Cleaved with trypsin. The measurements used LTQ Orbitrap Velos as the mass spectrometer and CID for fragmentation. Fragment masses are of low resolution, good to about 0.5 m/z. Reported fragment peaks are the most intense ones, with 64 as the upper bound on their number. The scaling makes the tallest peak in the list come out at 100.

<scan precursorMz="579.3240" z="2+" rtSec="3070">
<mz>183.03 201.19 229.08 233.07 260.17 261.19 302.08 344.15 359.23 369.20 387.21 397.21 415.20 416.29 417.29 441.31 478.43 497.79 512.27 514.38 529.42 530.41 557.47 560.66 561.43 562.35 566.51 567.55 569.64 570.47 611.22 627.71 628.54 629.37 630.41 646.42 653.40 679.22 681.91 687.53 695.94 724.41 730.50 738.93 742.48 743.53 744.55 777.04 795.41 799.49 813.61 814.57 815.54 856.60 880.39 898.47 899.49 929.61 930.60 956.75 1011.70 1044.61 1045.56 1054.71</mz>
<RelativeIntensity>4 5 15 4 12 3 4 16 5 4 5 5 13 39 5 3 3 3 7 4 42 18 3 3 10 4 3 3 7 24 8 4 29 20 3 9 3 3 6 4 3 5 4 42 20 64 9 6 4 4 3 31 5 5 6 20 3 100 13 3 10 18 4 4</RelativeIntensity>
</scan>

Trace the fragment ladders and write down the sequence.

The precursor, m/z 579.3240 with charge state 2+, has neutral mass 1156.633 Da.

y ladder (C-terminus first), start = water + proton (19.018):
y2 260.17: +241.15 = a gap that could be K/Q + L/I
y3 359.23: +99.06 = V
y4 416.29: +57.06 = G
y5 529.42: +113.13 = L/I
y6 628.54: +99.12 = V
y7 743.53: +114.99 = D
y8 814.57: +71.04 = A
y9 929.61: +115.04 = D
y10 1044.61: +115.00 = D
Subtracting the last y ion from MH+: 113.03 = L/I

Start at 1.007 (a proton) and follow the b series from the N-terminus:
b2 229.08: +228.07 = a gap that could be D + L/I, or E + V, or M + P, or N + N
b3 344.15: +115.07 = D
b4 415.20: +71.05 = A
b6 629.37: +214.17 = a gap that could be D + V, or L/I + T
b7 742.48: +113.11 = L/I
b8 799.49: +57.01 = G
b9 898.47: +98.98 = V
b10 1011.70: +113.23 = L/I
Delta (MH+ - H2O - last b): 127.93 = K/Q

Matched peptide: LDDADVIGVIK. Calculated mass: 1156.634 Da. Telling L from I or K from Q takes more than these masses.

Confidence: almost certain
Fragment matches: y9 at 929.61, y7 at 743.53, y5 at 529.42, y4 at 416.29, y8 at 814.57, y6 at 628.54, precursor-H2O++ at 570.47, b7 at 742.48, b9 at 898.47, b6 at 629.37, y5 isotope at 530.41, y10 at 1044.61, b3 at 344.15, b2 at 229.08, y9 isotope at 930.60, b4 at 415.20, y2 at 260.17, b10 at 1011.70, y7 isotope at 744.55, b5-H2O at 512.27, a2 at 201.19, b4-H2O at 397.21, a4 at 387.21, y4 isotope at 417.29, y3 at 359.23, b7-H2O at 724.41, y8 isotope at 815.54, y10 isotope at 1045.56, b8 at 799.49, b9 isotope at 899.49, b6 isotope at 630.41